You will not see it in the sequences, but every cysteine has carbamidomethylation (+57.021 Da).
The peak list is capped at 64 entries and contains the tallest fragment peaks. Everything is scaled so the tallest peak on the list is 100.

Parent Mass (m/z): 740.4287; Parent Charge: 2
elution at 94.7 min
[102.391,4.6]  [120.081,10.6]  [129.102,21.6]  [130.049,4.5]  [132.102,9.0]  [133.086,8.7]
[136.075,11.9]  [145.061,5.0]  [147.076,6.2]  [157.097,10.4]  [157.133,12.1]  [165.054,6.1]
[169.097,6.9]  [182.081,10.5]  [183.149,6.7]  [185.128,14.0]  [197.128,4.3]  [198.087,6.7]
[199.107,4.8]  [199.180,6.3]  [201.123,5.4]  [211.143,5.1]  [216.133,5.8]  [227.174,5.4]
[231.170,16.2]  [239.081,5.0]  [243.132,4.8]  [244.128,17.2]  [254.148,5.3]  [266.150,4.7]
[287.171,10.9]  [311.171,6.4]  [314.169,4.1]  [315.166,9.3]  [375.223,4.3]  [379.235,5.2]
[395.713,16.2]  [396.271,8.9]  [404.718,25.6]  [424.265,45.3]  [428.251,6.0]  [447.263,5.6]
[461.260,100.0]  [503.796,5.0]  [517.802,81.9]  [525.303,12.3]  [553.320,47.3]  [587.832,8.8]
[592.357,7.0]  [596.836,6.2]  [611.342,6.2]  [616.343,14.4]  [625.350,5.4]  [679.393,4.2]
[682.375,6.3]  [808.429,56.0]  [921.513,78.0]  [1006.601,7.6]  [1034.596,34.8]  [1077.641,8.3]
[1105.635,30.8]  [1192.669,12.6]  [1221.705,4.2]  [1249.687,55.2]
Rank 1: RAPVPASELLASGVL
Chance of being right: 99%
PTMs: none
Formula: C66H114N18O20
Calculated monoisotopic mass: 1478.8457 Da
Intensity explained: 82%
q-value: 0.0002
Protein match: Plectin (PLEC, Q15149)
Protein positions: 3446-3460
Taxon: Homo sapiens
Observed mass: 1478.843 Da
Explained peaks: y1 (132.102) | y2 (231.170) | y4 (375.223) | b4 (424.265) | b6 (592.357) | b7 (679.393) | b8 (808.429) | b8^2 (404.718) | b9 (921.513) | b9^2 (461.260) | b10 (1034.596) | b10^2 (517.802) | b11 (1105.635) | b11^2 (553.320) | b12 (1192.669) | b12^2 (596.836) | b13 (1249.687) | b13^2 (625.350) | y5-H2O (428.251) | b8-H2O^2 (395.713) | b12-H2O^2 (587.832) | b13-H2O^2 (616.343) | a4 (396.271) | a10 (1006.601) | a11 (1077.641) | GV-CO internal (129.102) | SG internal (145.061) | GV internal (157.097) | LA-CO internal (157.133) | AP internal (169.097) | LA internal (185.128) | PV internal (197.128) | LL-CO internal (199.180) | LL internal (227.174) | EL internal (243.132) | SGV internal (244.128) | ASGV internal (315.166) | PASELL internal (611.342)

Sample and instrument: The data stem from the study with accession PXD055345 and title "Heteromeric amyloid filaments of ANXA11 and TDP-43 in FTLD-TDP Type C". The sample was obtained from Homo sapiens. The sample: material: prefrontal cortex, sarkosyl-insoluble filament extract; clinical group: FTLD-TDP type C; extract: sarkosyl-insoluble, chymotrypsin digest; fraction: 1. Proteins were subjected to digestion with chymotrypsin. Instrument: Q Exactive Plus, HCD.